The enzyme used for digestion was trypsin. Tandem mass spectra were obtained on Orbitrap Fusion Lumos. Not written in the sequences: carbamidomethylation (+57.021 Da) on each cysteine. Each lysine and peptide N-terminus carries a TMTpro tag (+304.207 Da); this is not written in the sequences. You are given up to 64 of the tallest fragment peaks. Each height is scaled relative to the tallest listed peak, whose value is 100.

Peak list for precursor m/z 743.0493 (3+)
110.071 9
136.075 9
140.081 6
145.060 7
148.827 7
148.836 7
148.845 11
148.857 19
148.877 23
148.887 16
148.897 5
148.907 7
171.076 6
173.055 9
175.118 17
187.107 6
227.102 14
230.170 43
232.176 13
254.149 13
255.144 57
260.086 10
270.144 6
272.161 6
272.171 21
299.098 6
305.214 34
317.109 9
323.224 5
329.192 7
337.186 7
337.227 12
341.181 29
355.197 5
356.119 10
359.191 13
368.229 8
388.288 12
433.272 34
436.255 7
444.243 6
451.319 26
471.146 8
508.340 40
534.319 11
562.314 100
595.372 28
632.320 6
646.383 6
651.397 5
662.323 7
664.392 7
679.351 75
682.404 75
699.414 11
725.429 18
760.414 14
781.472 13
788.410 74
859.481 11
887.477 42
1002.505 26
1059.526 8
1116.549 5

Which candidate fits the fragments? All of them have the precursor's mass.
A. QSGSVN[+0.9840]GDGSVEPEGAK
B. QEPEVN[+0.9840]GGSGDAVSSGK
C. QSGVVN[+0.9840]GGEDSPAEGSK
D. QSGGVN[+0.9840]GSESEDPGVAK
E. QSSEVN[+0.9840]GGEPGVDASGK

Best fit: B

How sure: 99%
Fragment ions: 145.060 internal GS, 173.055 internal N[+0.9840]G, 187.107 internal VS, 227.102 internal EP, 260.086 internal SGD, 305.214 tag ion, 317.109 internal N[+0.9840]GGS, 433.272 b1, 451.319 y1, 508.340 y2, 534.319 a2, 562.314 b2, 595.372 y3, 662.323 y12-17^2, 664.392 y4-18, 682.404 y4, 760.414 a4, 781.472 y5, 788.410 b4, 859.481 a5, 887.477 b5, 1002.505 b6, 1059.526 b7, 1116.549 b8